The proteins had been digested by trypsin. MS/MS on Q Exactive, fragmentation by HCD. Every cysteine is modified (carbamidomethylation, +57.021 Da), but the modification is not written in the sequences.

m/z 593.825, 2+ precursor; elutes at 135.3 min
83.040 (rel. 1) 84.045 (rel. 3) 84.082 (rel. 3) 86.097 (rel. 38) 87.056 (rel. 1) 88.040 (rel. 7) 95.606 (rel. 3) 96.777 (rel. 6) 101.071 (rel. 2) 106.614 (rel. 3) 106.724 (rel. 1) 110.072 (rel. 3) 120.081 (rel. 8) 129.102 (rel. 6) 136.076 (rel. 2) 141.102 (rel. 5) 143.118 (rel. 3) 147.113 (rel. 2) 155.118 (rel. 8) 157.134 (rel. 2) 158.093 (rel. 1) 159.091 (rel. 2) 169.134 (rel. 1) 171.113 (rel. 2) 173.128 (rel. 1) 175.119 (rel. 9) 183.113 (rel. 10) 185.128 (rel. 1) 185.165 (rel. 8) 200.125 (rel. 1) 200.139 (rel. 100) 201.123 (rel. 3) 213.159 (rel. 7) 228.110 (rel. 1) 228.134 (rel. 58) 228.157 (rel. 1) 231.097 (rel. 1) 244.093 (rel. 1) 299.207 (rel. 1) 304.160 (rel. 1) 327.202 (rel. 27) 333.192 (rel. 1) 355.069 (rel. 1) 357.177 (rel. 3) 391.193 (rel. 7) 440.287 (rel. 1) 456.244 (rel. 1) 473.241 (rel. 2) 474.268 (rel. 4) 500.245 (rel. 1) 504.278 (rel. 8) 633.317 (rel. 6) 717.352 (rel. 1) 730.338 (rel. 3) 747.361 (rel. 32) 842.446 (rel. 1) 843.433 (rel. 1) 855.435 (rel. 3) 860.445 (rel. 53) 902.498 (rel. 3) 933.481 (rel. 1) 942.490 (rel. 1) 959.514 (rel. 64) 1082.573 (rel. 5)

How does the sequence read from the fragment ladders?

For the precursor at m/z 593.825 in charge state 2+, the neutral mass is 1185.635 Da.

y ladder as read from the C-terminus, with water plus a proton (19.018) as the base:
y1 175.119: +156.101 = R
y2 304.160: +129.041 = E
y3 391.193: +87.033 = S
y4 504.278: +113.085 = L/I
y5 633.317: +129.039 = E
y6 747.361: +114.044 = N
y7 860.445: +113.084 = L/I
y8 959.514: +99.069 = V
Last y ion to MH+: 227.13 = perhaps A + R, or L/I + N, or Q + V (order unknown)

Start at 1.007 (a proton) and follow the b series from the N-terminus:
b2 228.134: +227.127 = perhaps A + R, or L/I + N, or Q + V (order unknown)
b3 327.202: +99.068 = V
b4 440.287: +113.085 = L/I

So far the sequence reads [227.127]VLNELSER, with masses in place of the unread parts. L = Leu or Ile.

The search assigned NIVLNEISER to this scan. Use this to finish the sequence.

227.127 = NI (calculated 227.127)
Total: 1185.635 Da calculated, 1185.635 Da from the precursor.

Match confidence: 99%
Peak annotations: y1 at 175.119, y2 at 304.160, y3 at 391.193, y4 at 504.278, y5 at 633.317, y6 at 747.361, y7 at 860.445, y8 at 959.514, b2 at 228.134, b3 at 327.202, b4 at 440.287, y1-NH3 at 158.093, y6-NH3 at 730.338, y8-NH3 at 942.490, a1 at 87.056, a2 at 200.139, a3 at 299.207, int IS-CO at 173.128, int IS-H2O at 183.113, int IV-CO at 185.165, int IS at 201.123, int IV at 213.159, int NE at 244.093, int LNE at 357.177, int VLNE at 456.244, imm. E-H2O at 84.045, imm. L/I at 86.097